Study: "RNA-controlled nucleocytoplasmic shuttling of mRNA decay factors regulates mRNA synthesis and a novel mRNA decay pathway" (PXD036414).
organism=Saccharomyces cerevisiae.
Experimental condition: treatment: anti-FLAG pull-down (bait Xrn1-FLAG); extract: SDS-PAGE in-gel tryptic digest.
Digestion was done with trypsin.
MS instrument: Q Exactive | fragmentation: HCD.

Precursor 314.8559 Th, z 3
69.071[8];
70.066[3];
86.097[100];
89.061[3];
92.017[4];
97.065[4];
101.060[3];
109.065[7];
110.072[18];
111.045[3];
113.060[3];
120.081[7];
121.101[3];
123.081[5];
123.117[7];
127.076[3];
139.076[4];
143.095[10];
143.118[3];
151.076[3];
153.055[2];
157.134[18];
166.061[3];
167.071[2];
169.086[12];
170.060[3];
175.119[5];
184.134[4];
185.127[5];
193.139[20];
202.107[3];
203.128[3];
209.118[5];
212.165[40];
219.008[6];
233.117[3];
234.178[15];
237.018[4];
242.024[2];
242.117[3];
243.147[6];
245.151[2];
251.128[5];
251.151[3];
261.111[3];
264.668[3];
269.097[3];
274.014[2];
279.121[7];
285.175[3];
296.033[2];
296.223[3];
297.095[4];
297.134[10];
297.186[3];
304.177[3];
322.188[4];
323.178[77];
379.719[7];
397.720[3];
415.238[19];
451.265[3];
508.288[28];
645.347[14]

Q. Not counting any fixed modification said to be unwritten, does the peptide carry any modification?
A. No, there is none to report.

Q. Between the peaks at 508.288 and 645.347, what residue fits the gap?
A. The interval measures 137.059 and matches histidine (H), residue mass 137.059.

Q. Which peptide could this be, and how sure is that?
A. IAIHGYLR
Conf.: confident, 99%
Lower-ranked matches: none found

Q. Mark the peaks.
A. L/I immonium 86.10, H immonium 110.07, a2 157.13, y1 175.12, b2 185.13, IH internal 251.15, AIH internal 322.19, y5 2+ 323.18, y6 2+ 379.72, y7 2+ 415.24, y3 451.27, y4 508.29, y5 645.35

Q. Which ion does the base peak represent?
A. You are looking at L/I immonium at m/z 86.097, which corresponds to the immonium ion of leucine or isoleucine.